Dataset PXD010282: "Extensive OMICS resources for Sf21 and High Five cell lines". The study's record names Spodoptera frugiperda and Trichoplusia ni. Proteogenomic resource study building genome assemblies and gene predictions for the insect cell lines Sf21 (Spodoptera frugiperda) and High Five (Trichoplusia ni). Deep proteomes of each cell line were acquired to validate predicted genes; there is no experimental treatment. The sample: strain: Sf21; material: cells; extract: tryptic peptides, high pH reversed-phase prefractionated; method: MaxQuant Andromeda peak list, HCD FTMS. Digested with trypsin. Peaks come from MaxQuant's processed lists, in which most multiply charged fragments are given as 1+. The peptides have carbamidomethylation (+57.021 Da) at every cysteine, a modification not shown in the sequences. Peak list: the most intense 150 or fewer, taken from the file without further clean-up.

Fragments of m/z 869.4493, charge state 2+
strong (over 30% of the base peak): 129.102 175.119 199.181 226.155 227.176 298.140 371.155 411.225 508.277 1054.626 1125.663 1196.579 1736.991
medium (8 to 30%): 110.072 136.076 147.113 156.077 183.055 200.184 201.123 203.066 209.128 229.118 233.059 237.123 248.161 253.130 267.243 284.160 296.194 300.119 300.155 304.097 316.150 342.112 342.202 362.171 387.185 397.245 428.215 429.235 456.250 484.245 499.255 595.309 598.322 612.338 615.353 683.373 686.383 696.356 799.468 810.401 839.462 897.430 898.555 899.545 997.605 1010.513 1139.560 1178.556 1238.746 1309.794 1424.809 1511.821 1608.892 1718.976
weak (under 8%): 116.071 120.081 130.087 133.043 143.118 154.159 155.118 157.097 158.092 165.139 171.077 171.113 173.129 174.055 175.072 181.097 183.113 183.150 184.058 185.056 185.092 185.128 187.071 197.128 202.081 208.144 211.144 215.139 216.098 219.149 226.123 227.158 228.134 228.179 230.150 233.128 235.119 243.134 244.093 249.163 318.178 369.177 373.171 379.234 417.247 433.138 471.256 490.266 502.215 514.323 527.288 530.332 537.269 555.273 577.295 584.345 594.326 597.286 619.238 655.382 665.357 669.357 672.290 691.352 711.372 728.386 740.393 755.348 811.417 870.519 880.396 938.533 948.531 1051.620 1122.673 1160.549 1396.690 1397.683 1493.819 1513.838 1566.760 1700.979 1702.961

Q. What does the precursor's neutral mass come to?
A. First m/z − 1.00728, then × 2: 1736.884 Da.

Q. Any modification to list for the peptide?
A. No modifications to list.

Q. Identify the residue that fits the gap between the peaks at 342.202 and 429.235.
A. The gap is 87.033, which matches serine (S), residue mass 87.032.

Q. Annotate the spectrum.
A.
147.113,y1
248.161,y2
411.225,y3
508.277,y4
595.309,y5
696.356,y6
810.401,y7
897.430,y8
1010.513,y9
1139.560,y10
1196.579,y11
1396.690,y13
227.176,b2
342.202,b3
429.235,b4
728.386,b7
129.102,y1-H2O
130.087,y1-NH3
230.150,y2-H2O
490.266,y4-H2O
577.295,y5-H2O
199.181,a2
298.140,int(IDS-H2O)
300.155,int(LGE)
316.150,int(IDS)
362.171,int(PYT)
373.171,int(DSLG)
387.185,int(SLGE)
136.076,imm. Y
200.184,a2 M+1
228.179,b2 M+1
249.163,y2 M+1
1397.683,y13 M+1

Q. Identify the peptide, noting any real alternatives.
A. LIDSLGELSNTSPYTK
Confidence in the match: 0.99
Lower-ranked matches: none

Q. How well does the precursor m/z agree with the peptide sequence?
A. Error in ppm: +0.5 (calculated m/z 869.4489).

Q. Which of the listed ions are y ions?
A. y1, y2, y3, y4, y5, y6, y7, y8, y9, y10, y11 and y13.

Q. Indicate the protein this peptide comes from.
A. DNA polymerase alpha subunit B (SFRICE_002105, A0A2H1WZ21, Spodoptera frugiperda), residues 560 to 575 (not unique: other genes encoding it, 1).

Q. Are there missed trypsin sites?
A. Zero.